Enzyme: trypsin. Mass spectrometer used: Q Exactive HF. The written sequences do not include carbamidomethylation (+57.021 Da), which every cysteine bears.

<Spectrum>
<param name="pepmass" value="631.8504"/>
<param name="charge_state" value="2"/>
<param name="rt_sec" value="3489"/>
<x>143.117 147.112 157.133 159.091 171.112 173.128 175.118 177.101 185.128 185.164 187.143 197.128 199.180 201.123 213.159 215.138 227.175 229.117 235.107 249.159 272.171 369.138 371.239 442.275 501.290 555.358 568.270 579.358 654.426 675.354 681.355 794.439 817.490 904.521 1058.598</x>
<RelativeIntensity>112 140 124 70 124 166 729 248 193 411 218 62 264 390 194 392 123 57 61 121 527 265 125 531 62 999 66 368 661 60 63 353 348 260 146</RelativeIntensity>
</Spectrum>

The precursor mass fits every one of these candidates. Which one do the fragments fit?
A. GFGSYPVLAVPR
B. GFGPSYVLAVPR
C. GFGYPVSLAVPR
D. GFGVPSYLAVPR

Answer: B (GFGPSYVLAVPR). Series b and y, matched ions: 8 for A, 10 for B, 7 for C and 7 for D.

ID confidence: 99%
Fragment assignments: 175.118 y(1), 272.171 y(2), 371.239 y(3), 442.275 y(4), 555.358 y(5), 654.426 y(6), 817.490 y(7), 904.521 y(8), 501.290 y(9)^2+, 1058.598 y(10), 177.101 a(2), 143.117 internal-AV-28, 157.133 internal-LA-28, 171.112 internal-AV, 185.128 internal-LA, 185.164 internal-VL-28, 197.128 internal-VP, 213.159 internal-VL